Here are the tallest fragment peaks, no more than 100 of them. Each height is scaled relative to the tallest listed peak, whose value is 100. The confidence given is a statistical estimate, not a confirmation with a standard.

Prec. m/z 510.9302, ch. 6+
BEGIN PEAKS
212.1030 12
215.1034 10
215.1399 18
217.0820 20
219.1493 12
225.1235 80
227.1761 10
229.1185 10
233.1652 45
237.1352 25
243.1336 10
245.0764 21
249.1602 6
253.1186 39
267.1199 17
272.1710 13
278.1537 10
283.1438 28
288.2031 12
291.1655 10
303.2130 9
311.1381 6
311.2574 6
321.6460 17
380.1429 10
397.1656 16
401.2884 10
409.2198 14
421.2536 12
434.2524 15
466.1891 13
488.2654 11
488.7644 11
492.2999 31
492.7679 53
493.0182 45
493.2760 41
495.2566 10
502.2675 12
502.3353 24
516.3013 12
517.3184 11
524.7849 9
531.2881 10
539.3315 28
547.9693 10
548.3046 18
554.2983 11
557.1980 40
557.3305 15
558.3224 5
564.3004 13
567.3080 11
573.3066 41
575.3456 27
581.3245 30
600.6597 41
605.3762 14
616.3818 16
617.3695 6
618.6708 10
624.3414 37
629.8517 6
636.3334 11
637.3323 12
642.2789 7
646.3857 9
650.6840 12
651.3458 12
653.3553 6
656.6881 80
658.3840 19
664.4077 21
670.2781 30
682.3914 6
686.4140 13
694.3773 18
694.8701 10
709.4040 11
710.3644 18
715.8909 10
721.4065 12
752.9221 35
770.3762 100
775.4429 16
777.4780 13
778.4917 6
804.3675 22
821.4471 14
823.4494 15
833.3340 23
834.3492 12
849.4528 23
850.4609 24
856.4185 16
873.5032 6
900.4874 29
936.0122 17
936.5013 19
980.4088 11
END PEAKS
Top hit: VHC(cam)C(cam)LYFIPATGHSLRPLDIEFMKR
How sure: secure
Also possible: none
Chemical formula: C138H214N38O35S3 | Mass error: +2.6 ppm | Bond coverage: 17 of 24 | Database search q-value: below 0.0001 | Precursor neutral mass: 3059.538 Da | Residues whose order the peaks leave open: V1-H2, T11-G12, L15-D19, K24-R25
Fragment assignments: 303.2130 [y2+], 434.2524 [y3+], 581.3245 [y4+], 291.1655 [y4++], 710.3644 [y5+], 823.4494 [y6+], 709.4040 [y11++], 752.9221 [y12++], 821.4471 [y13++], 547.9693 [y13+++], 900.4874 [y15++], 600.6597 [y15+++], 936.0122 [y16++], 624.3414 [y16+++], 656.6881 [y17+++], 694.3773 [y18+++], 237.1352 [b2+], 397.1656 [b3+], 557.1980 [b4+], 670.2781 [b5+], 833.3340 [b6+], 980.4088 [b7+], 564.3004 [y4-NH3+], 548.3046 [y13+++ iso1]

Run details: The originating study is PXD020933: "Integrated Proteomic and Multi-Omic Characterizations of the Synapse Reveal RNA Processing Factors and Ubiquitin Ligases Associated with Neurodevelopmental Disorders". Species listed for the study: Homo sapiens and Mus musculus. The sample: strain: hiPSC-derived induced neurons; material: induced neurons; time: 3 weeks; extract: postsynaptic density fraction. Digestion was done with trypsin. Spectra were acquired by HCD fragmentation; the instrument was Q Exactive.